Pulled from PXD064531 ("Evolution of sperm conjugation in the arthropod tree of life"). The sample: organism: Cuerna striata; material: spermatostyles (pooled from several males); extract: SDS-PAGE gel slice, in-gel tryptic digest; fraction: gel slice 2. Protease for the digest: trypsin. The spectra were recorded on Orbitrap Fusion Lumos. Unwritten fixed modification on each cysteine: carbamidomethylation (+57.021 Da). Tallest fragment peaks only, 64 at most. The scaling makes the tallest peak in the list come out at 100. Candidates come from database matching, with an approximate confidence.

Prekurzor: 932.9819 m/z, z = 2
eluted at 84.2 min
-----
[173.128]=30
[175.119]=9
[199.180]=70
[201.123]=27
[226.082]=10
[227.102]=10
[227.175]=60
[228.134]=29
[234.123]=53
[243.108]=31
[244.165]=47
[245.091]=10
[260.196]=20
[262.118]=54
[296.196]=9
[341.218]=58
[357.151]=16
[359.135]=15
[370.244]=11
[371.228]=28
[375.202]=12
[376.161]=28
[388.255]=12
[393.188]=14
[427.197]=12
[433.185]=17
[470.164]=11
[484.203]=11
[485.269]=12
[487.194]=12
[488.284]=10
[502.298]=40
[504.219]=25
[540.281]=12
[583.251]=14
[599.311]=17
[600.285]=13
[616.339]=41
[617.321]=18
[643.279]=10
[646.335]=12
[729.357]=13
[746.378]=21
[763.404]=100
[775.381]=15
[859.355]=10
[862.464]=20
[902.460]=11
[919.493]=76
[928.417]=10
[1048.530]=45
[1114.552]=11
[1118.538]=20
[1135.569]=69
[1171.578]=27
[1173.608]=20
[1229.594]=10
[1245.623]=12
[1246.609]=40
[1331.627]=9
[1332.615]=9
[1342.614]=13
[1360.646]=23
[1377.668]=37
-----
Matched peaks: 260.196: y2 +LK, 388.255: y3 +Q, 502.298: y4 +N, 616.339: y5 +N, 763.404: y6 +F, 862.464: y7 +V, 919.493: y8 +G, 1048.530: y9 +E, 1135.569: y10 +S, 1377.668: y12 +NQ, 227.175: b2 +IL, 341.218: b3 +N, 488.284: b4 +F, 370.244: y3-H2O, 371.228: y3-NH3, 485.269: y4-NH3, 599.311: y5-NH3, 746.378: y6-NH3, 902.460: y8-NH3, 1118.538: y10-NH3, 1245.623: y11-H2O, 1246.609: y11-NH3, 1360.646: y12-NH3, 199.180: a2, 228.134: internal LN, 234.123: internal NF-CO, 243.108: internal NQ, 262.118: internal NF, 357.151: internal NNQ, 375.202: internal LNF, 376.161: internal NFN, 504.219: internal NFNQ
Assignment: ILNFNQSEGVFNNQLK
Match probability: 99%
Molecular formula: C83H129N23O26
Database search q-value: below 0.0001
Observed mass: 1863.949 Da
Residues whose order the peaks leave open: N5-Q6, L15-K16